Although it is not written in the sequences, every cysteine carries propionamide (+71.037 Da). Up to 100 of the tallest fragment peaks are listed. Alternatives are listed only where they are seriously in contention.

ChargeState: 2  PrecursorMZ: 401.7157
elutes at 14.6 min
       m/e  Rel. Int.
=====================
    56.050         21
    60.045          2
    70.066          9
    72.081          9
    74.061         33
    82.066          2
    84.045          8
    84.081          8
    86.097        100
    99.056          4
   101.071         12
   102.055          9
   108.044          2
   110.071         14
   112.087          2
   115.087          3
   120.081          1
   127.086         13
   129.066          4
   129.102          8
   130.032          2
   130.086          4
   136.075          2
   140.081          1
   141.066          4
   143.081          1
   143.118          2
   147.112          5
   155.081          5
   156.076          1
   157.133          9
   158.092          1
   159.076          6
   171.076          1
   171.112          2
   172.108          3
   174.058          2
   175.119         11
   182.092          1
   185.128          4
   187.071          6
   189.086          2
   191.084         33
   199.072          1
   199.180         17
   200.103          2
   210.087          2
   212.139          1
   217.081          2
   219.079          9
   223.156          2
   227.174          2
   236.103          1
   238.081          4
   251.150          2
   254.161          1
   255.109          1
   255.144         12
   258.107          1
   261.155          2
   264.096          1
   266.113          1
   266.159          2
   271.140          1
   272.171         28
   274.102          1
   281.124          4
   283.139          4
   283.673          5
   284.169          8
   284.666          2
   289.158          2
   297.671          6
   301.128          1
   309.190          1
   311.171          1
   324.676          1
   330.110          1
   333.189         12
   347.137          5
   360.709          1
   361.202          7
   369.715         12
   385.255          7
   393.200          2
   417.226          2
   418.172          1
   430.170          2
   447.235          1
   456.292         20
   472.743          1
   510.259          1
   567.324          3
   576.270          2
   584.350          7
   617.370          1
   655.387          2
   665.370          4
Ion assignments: 175.119: y1; 272.171: y2; 385.255: y3; 456.292: y4; 584.350: y5; 655.387: y6; 219.079: b2; 347.137: b3; 418.172: b4; 158.092: y1-NH3; 254.161: y2-H2O; 255.144: y2-NH3; 567.324: y5-NH3; 284.169: y5-NH3 2+; 155.081: b2-CH4SO; 283.139: b3-CH4SO; 330.110: b3-NH3; 191.084: a2; 369.715: precursor-CH4SO 2+; 393.200: precursor-NH3 2+; 157.133: internal AL-CO; 172.108: internal AQ-CO; 185.128: internal AL; 200.103: internal AQ; 271.140: internal AQA; 70.066: Imm-P; 84.045: Imm-Q-NH3; 86.097: Imm-L/I; 101.071: Imm-Q; 112.087: Imm-R-NH3
Putative peptide: M(+15.99)AQALPR, almost certain, 99%
Monoisotopic mass: 801.4167 Da
Bonds covered: 6 of 6
From protein: Synapsin-1 (SYN1, P17600)
Location: 414-420
Taxon: Homo sapiens

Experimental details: Biological source: Homo sapiens. Pathological Tau was isolated from post-mortem brain tissue of people with different tauopathies to find disease-specific molecular features. This subset compares progressive supranuclear palsy, corticobasal degeneration and Pick's disease in one brain region (Brodmann area 39). Experimental condition: material: brain tissue, Brodmann area 39; extract: sarkosyl-insoluble fraction; clinical group: corticobasal degeneration. Enzyme: trypsin. Which instrument and fragmentation? Q Exactive HF and HCD.